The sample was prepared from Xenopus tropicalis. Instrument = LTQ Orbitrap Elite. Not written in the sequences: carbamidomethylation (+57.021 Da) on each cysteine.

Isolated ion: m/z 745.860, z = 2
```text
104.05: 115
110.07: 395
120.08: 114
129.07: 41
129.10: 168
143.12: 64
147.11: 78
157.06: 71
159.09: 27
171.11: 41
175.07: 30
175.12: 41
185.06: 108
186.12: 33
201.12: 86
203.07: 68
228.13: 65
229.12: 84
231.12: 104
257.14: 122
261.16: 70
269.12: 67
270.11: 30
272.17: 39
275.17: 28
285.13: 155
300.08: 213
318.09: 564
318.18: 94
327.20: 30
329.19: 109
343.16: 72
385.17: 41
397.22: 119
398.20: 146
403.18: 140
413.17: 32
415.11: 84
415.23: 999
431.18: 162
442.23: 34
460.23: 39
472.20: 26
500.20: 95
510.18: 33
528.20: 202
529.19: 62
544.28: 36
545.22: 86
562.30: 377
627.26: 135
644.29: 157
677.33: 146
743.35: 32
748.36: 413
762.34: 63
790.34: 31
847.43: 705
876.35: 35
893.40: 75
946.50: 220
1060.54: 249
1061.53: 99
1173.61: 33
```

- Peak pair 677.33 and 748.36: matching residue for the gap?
  It works out to 71.03, which fits alanine (A) (residue mass 71.04).

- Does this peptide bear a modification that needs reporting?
  Yes. Modification entry: deamidation on N1.

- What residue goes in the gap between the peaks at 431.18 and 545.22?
  The spacing of 114.04 matches asparagine (N), whose residue mass is 114.04.

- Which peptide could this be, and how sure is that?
  N[Deamidated]SDLNVVADFPGNK
Reliability: 0.99
Next best: nothing close

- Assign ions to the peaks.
  120.08 immonium F | 129.10 y1-18 | 143.12 internal VA-28 | 147.11 y1 | 171.11 internal VA | 175.07 a2 | 185.06 b2-18 | 201.12 internal DL-28 | 203.07 b2 | 228.13 internal LN | 229.12 internal DL | 261.16 y2 | 269.12 internal PGN | 300.08 b3-18 | 318.09 b3 | 318.18 y3 | 327.20 internal LNV | 343.16 internal DLN | 397.22 y4-18 | 398.20 y4-17 | 403.18 a4 | 413.17 b4-18 | 415.23 y4 | 431.18 b4 | 442.23 internal DLNV | 528.20 b5-17 | 529.19 b5-17 isotope | 545.22 b5 | 562.30 y5 | 627.26 b6-17 | 644.29 b6 | 677.33 y6 | 748.36 y7 | 847.43 y8 | 946.50 y9 | 1060.54 y10

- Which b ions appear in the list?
  b2, b3, b4, b5 and b6.

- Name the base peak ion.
  The ion y4 gives the peak at m/z 415.23; it corresponds to the last 4 residues (PGNK), charge 1+.

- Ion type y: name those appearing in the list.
  y1, y2, y3, y4, y5, y6, y7, y8, y9 and y10.

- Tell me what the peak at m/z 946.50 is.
  Assignment for m/z 946.50: y9, i.e. the last 9 residues (VVADFPGNK), charge 1+.